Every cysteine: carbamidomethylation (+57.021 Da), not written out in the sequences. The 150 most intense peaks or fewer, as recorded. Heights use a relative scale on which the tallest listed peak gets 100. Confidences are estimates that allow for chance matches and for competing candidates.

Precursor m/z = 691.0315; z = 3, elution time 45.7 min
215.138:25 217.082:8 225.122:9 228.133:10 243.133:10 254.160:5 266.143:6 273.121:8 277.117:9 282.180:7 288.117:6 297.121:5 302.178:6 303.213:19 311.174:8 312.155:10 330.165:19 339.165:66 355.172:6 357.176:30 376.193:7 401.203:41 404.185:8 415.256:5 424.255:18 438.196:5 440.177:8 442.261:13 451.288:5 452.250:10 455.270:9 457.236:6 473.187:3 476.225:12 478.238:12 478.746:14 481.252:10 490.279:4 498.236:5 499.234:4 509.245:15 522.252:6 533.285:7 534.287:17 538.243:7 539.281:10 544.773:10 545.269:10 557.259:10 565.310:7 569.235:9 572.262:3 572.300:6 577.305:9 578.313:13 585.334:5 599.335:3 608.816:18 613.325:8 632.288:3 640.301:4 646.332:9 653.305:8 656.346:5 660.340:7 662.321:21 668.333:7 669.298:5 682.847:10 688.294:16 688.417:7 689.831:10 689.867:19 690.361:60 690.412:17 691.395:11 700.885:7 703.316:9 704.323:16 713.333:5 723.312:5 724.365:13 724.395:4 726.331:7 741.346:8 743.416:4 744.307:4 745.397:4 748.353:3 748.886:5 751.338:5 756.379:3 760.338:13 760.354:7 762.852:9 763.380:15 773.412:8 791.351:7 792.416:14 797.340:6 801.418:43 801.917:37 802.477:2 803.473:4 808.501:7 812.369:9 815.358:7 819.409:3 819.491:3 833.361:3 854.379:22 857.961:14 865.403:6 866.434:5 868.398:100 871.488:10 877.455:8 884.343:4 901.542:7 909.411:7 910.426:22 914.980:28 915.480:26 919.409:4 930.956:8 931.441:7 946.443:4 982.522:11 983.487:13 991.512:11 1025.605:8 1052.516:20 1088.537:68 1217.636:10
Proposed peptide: ELNLSNAIKPDLTEWTAR
ID confidence: 99%
Elemental formula: C91H147N25O30; Calculated mass: 2070.0746 Da; Precursor mass error: -0.9 ppm; Order not fixed by the main ion series: E1-L2, S5-N6, A7-I8, P10-L12, W15-R18
Peak annotations: y9 1088.537 | b3-18 339.165 | y14^2 801.418 | y14^2 M+1 801.917 | b3 357.176 | y16^2 914.980 | y16^2 M+1 915.480 | a2 215.138 | y5 662.321 | internal DLT 330.165 | y10^2 608.816 | y6 763.380 | y15^2 857.961 | y14-18^2 792.416 | b7-18 724.365 | b5-18 539.281 | b2 243.133 | b4-18 452.250 | internal DLT-18 312.155 | y9^2 544.773 | b2-18 225.122 | internal SNA 273.121 | y4 533.285 | y12^2 700.885 | y11-18^2 656.346 | y13-18^2 748.886

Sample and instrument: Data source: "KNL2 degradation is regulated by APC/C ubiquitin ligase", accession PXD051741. The sample was prepared from Arabidopsis thaliana. Sample details: extract: IgG bead affinity purification, in-gel tryptic digest. Digestion was done with trypsin. The instrument used was maXis.